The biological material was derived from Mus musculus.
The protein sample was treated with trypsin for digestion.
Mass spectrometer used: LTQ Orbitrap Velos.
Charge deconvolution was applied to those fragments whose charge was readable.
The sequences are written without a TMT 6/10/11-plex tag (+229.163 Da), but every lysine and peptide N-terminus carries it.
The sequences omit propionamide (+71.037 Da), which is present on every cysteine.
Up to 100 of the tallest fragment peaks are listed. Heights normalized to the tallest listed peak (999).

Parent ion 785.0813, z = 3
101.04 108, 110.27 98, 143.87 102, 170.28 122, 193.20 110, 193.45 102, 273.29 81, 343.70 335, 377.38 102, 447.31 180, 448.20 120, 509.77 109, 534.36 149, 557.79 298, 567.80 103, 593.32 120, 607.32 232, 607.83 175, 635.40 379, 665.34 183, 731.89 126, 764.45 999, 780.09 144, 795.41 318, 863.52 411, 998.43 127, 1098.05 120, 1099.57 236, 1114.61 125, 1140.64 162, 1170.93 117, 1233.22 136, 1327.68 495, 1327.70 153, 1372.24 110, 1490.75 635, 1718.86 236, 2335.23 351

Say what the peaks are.
y2 = 447.31, y3 = 534.36, y4 = 635.40, y5 = 764.45, y6 = 863.52, y8 = 1140.64, b4++ = 343.70, b7++ = 557.79, b8++ = 607.32, b9 = 1327.68, b10 = 1490.75, b11++ = 795.41, b12 = 1718.86

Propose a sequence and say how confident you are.
NRADQWNVNYVETSAK
Reliability: secure

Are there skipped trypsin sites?
The count is 1, after R2.